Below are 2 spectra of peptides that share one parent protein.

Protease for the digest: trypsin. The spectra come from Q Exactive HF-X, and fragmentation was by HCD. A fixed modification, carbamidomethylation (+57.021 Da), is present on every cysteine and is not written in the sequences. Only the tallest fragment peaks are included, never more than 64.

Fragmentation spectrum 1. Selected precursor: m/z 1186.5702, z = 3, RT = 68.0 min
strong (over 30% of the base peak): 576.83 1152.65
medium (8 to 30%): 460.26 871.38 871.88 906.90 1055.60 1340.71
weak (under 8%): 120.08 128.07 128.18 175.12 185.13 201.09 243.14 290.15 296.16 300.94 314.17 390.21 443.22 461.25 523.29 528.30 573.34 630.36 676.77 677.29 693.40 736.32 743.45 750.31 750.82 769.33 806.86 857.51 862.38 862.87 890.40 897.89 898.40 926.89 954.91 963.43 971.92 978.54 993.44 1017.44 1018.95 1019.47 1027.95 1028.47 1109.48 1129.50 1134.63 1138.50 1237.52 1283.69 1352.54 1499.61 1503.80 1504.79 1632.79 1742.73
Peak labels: 175.12 is y1, 290.15 is y2, 460.26 is y4, 573.34 is y5, 630.36 is y6, 743.45 is y7, 857.51 is y9, 1055.60 is y11, 528.30 is y11 2+, 1152.65 is y12, 576.83 is y12 2+, 1283.69 is y13, 1340.71 is y14, 1503.80 is y15, 1632.79 is y16, 993.44 is b10, 1237.52 is b12, 1352.54 is b13, 676.77 is b13 2+, 1499.61 is b14, 750.31 is b14 2+, 806.86 is b15 2+, 871.38 is b16 2+, 906.90 is b17 2+, 963.43 is b18 2+, 1027.95 is b19 2+, 1109.48 is b20 2+, 443.22 is y4-NH3, 1134.63 is y12-H2O, 862.38 is b16-H2O 2+, 862.87 is b16-NH3 2+, 897.89 is b17-H2O 2+, 898.40 is b17-NH3 2+, 954.91 is b18-NH3 2+, 1018.95 is b19-H2O 2+, 1019.47 is b19-NH3 2+, 1129.50 is b21-NH3 2+, 185.13 is internal AL, 201.09 is internal EA, 243.14 is internal LE, 296.16 is internal PPT, 314.17 is internal LEA, 390.21 is internal FLE, 523.29 is internal PPTGGL, 120.08 is Imm-F, 871.88 is b16 2+ isotope, 1504.79 is y15 isotope
Suggested sequence: AGGNDEAHQLDEDFLEALEYGMPPTGGLGIGIDR
Estimated probability: 0.99

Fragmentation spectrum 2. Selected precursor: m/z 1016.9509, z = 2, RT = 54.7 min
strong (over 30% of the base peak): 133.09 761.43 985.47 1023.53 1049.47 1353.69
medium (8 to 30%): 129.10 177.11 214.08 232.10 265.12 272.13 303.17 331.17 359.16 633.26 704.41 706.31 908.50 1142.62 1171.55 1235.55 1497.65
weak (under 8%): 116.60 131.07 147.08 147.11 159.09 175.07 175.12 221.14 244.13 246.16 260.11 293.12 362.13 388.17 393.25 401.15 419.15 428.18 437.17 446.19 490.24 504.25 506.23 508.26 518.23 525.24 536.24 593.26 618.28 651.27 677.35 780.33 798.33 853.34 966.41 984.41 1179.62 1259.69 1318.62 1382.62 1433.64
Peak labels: 175.12 is y1, 246.16 is y2, 504.25 is y4, 706.31 is y6, 853.34 is y7, 1049.47 is y9, 525.24 is y9 2+, 1235.55 is y10, 618.28 is y10 2+, 1382.62 is y11, 1497.65 is y12, 293.12 is b2, 437.17 is b4, 536.24 is b5, 651.27 is b6, 798.33 is b7, 984.41 is b8, 985.47 is y9-CH4SO, 1171.55 is y10-CH4SO, 1318.62 is y11-CH4SO, 1433.64 is y12-CH4SO, 362.13 is b3-H2O, 518.23 is b5-H2O, 633.26 is b6-H2O, 780.33 is b7-H2O, 966.41 is b8-H2O, 265.12 is a2, 244.13 is internal SGV, 272.13 is internal GVD, 359.16 is internal SGVD, 159.09 is Imm-W
Suggested sequence: EYSGVDFWPVM(+15.99)SDEEAR
Estimated probability: 0.99

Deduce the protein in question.
Lysine--tRNA ligase (lysS, A0AAW9K339, Carnobacterium maltaromaticum).

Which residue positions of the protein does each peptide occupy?
EYSGVDFWPVMSDEEAR (331-347), AGGNDEAHQLDEDFLEALEYGMPPTGGLGIGIDR (443-476).

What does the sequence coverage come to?
51 of the 499 residues, or 10%.